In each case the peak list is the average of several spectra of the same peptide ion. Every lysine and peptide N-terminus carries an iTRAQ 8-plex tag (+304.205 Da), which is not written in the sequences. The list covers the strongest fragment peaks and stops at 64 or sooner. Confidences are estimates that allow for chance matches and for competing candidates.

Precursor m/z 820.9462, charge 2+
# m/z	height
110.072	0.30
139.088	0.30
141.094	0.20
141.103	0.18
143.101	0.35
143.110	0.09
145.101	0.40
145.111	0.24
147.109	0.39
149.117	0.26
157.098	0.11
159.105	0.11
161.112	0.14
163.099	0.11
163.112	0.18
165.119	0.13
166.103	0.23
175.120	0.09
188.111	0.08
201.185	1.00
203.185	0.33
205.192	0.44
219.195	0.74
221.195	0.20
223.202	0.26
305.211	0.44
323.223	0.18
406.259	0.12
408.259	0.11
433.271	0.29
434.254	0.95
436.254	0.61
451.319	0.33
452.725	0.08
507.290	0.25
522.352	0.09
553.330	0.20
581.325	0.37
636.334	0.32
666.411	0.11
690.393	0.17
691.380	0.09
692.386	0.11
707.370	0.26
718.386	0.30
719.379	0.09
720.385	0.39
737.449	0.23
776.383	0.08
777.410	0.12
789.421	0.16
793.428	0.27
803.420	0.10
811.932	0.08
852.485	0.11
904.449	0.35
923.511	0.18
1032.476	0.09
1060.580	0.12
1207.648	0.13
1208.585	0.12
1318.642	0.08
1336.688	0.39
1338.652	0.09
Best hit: EFHADAGSAK
Chance of being right: 99%
Modifications: only the fixed ones; Monoisotopic mass: 1639.8779 Da; Intensity explained: 32%; Backbone bonds with an ion: 8 of 9; Source protein: Protease HtpX (htpX, P23894); Organism: Escherichia coli
Ions assigned: b1 (434.254); intact tag (305.211); b2 (581.325); b5 (904.449); y1 (451.319); immonium H (110.072); b3 (718.386); y5 (737.449); a2 (553.330); y7 (923.511); a3 (690.393); b4 (789.421); y9 (1207.648); a1 (406.259); y8 (1060.580); y4 (666.411); y6 (852.485); b3 13C (719.379); y2 (522.352); prec-H2O++ (811.932); b5++ (452.725)

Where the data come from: Species of origin: Escherichia coli. Fragmented using HCD.